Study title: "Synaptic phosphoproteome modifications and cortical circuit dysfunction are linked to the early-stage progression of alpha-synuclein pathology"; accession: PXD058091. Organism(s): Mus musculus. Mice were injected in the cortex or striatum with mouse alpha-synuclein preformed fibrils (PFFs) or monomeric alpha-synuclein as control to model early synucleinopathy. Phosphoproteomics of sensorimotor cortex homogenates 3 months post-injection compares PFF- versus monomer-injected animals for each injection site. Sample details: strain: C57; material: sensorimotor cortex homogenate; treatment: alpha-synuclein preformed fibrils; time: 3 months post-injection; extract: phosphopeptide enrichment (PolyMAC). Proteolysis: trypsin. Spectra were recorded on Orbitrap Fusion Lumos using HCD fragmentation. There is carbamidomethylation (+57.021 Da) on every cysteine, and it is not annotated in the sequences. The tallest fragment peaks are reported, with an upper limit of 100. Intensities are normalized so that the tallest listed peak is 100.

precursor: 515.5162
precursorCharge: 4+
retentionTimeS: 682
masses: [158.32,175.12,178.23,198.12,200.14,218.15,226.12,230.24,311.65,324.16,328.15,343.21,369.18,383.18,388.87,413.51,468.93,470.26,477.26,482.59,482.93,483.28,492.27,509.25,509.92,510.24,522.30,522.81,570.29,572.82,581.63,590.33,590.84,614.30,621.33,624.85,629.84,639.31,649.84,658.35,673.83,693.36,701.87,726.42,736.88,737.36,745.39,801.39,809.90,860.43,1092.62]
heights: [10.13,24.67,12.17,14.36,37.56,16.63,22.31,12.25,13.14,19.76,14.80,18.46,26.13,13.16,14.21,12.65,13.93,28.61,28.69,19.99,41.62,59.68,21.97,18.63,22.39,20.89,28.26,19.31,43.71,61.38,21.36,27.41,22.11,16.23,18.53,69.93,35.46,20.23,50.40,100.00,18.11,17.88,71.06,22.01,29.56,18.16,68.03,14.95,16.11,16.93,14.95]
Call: KNPTESSGNTGRPKEESLK - high, 90%
Formula: C84H143N27O33; Precursor mass error: +0.7 ppm; Explained intensity: 45%; Bond coverage: 8 of 18; From protein: Metabotropic glycine receptor (Gpr158, Q8C419); Protein positions: 790-808; Protein's organism: Mus musculus; Neutral mass: 2058.036 Da
Fragment matches: 658.35 is y12++, 701.87 is y13++, 745.39 is y14++, 572.82 is y10++, 649.84 is y12-NH3++, 570.29 is b5+, 629.84 is y11++, 736.88 is y14-NH3++, 522.30 is y9++, 226.12 is b2-NH3+, 639.31 is b6-H2O+, 621.33 is y11-NH3++, 693.36 is y13-NH3++, 860.43 is y16++, 809.90 is y15++, 801.39 is b8+, 328.15 is internal PTE